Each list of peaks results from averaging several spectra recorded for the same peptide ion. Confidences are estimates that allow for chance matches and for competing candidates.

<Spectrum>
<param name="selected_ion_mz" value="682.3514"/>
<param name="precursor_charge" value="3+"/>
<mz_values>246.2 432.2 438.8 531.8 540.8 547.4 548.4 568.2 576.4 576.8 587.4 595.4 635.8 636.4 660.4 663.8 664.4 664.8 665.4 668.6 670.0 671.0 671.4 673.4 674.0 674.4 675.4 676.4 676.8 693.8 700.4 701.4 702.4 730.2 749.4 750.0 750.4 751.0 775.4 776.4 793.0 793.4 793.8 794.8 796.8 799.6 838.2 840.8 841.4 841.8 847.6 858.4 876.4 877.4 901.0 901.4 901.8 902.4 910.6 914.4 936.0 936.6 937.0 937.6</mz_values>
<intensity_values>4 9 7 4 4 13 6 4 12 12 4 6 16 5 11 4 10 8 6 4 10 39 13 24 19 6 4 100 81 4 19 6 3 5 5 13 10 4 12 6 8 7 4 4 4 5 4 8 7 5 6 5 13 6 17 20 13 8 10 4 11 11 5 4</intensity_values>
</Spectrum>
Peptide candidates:
  ILSESGLPITSATDLDDAAR (fairly high, 90%)
Share of listed intensity explained: 43%; Bond coverage: 10 of 19
Ions assigned: 246.2 is y2 | 432.2 is y4 | 547.4 is y5 | 548.4 is y5 13C | 576.4 is b12-H2O++ | 587.4 is b6 | 635.8 is b13++ | 660.4 is y6 | 664.4 is y13-H2O++ | 673.4 is y13++ | 676.4 is prec-H2O+++ | 700.4 is b7 | 701.4 is b7 13C | 775.4 is y7 | 776.4 is y7 13C | 793.0 is y16-H2O++ | 858.4 is y8-H2O | 876.4 is y8 | 877.4 is y8 13C | 910.6 is b9 | 936.0 is b19++

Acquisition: Taxon: Danio rerio. For these spectra the fragmentation method was CID. Fragment masses are of low resolution, good to about 0.5 m/z.